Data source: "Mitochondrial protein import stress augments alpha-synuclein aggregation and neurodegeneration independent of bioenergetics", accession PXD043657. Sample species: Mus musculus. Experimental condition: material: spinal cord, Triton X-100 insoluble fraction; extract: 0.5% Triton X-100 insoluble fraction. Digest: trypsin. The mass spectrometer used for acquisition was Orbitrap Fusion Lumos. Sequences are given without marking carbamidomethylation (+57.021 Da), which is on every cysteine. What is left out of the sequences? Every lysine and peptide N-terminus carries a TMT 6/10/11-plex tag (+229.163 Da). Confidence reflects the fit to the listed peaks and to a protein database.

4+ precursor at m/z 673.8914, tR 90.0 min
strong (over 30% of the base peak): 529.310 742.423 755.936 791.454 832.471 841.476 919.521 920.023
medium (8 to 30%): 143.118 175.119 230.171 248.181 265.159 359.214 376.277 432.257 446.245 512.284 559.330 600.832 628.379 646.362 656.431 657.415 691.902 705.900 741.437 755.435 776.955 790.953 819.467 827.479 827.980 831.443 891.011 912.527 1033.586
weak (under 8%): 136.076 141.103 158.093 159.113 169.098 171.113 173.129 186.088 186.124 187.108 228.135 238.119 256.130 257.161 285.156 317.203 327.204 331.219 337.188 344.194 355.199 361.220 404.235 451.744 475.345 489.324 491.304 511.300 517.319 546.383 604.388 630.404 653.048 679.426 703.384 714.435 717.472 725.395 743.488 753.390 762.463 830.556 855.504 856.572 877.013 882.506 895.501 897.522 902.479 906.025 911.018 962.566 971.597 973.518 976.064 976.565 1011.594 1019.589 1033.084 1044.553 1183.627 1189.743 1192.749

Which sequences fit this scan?
ESLSGQAAARPLVATVGLNVPASVR
Match confidence: 0.99

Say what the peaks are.
mz,ion
141.103,internal PA-28
143.118,internal VA-28
158.093,y(1)-17
159.113,internal SV-28
169.098,internal PA
171.113,internal VA
175.119,y(1)
186.088,internal GQ
187.108,internal SV
228.135,internal LN
230.171,tag ion
238.119,internal PAS-18
256.130,internal PAS
257.161,y(2)-17
265.159,y(5)^2+
285.156,internal GLN
327.204,internal LNV
331.219,a(1)
344.194,y(3)-17
355.199,internal VPAS
359.214,b(1)
361.220,y(3)
432.257,y(4)
446.245,b(2)
511.300,y(5)-18
512.284,y(5)-17
529.310,y(5)
559.330,b(3)
600.832,b(10)^2+
628.379,y(6)
646.362,b(4)
703.384,b(5)
705.900,b(12)^2+
725.395,y(7)-17
742.423,y(7)
755.435,b(13)^2+
755.936,b(13)^2+ isotope
790.953,b(14)^2+
791.454,b(14)^2+ isotope
831.443,b(6)
832.471,b(15)-18^2+
841.476,b(15)^2+
855.504,y(8)
882.506,b(16)-17^2+
891.011,b(16)^2+
895.501,y(9)-17
902.479,b(7)
911.018,b(17)-17^2+
912.527,y(9)
919.521,b(17)^2+
920.023,b(17)^2+ isotope
973.518,b(8)
976.064,b(18)^2+
976.565,b(18)^2+ isotope
1011.594,y(10)
1033.084,b(19)^2+
1033.586,b(19)^2+ isotope
1044.553,b(9)
1183.627,b(10)-17

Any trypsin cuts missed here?
There are none.

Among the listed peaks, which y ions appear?
y1, y3, y4, y5, y6, y7, y8, y9 and y10.

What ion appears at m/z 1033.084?
m/z 1033.084 is assigned as b(19)^2+, that is, the first 19 residues (ESLSGQAAARPLVATVGLN), charge 2+.